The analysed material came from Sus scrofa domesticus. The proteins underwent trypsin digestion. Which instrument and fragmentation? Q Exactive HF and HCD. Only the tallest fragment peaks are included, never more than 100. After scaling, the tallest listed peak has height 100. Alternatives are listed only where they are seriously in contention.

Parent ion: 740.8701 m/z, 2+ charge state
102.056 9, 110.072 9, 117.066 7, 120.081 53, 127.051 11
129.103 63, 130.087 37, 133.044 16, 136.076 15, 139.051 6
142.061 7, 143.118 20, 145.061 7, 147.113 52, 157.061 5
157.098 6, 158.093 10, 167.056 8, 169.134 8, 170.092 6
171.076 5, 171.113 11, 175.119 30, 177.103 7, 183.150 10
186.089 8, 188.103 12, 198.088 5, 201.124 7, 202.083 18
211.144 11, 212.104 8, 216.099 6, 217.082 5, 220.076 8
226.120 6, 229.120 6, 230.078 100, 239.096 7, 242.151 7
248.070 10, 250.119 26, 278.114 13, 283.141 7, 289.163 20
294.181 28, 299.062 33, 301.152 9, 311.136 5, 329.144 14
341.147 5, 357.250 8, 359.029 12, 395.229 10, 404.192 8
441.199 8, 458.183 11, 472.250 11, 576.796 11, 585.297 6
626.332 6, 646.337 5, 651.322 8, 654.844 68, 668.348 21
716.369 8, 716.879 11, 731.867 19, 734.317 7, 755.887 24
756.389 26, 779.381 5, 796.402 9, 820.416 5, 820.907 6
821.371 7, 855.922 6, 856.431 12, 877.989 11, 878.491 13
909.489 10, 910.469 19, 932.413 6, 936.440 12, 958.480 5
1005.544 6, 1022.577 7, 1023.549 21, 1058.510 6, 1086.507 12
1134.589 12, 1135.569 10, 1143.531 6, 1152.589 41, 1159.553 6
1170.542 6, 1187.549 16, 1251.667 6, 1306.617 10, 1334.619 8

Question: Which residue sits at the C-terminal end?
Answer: K = lysine.

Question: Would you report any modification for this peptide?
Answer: Yes. The peptide carries the following: carbamidomethylation on the N-terminus.

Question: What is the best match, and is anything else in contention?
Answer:
1. (+57.02)-DGVELTREETFK - 0.85

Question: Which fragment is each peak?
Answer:
m/z 102.056: immonium E
m/z 120.081: immonium F
m/z 129.103: y1-18
m/z 130.087: y1-17
m/z 145.061: a1
m/z 147.113: y1
m/z 157.098: int. GV
m/z 201.124: int. VE-28
m/z 202.083: a2
m/z 229.120: int. VE
m/z 230.078: b2
m/z 294.181: y2
m/z 301.152: a3
m/z 311.136: b3-18
m/z 329.144: b3
m/z 395.229: y3
m/z 458.183: b4
m/z 576.796: y9^2
m/z 626.332: y10^2
m/z 646.337: y11-17^2
m/z 654.844: y11^2
m/z 731.867: prec-18^2
m/z 910.469: y7
m/z 1005.544: y8-18
m/z 1023.549: y8
m/z 1058.510: a9
m/z 1086.507: b9
m/z 1134.589: y9-18
m/z 1135.569: y9-17
m/z 1152.589: y9
m/z 1159.553: a10
m/z 1170.542: b10-17
m/z 1187.549: b10
m/z 1251.667: y10
m/z 1334.619: b11

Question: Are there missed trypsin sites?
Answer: 1, located after R7.

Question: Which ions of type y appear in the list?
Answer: y1, y2, y3, y7, y8, y9, y10 and y11.

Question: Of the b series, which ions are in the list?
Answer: b2, b3, b4, b9, b10 and b11.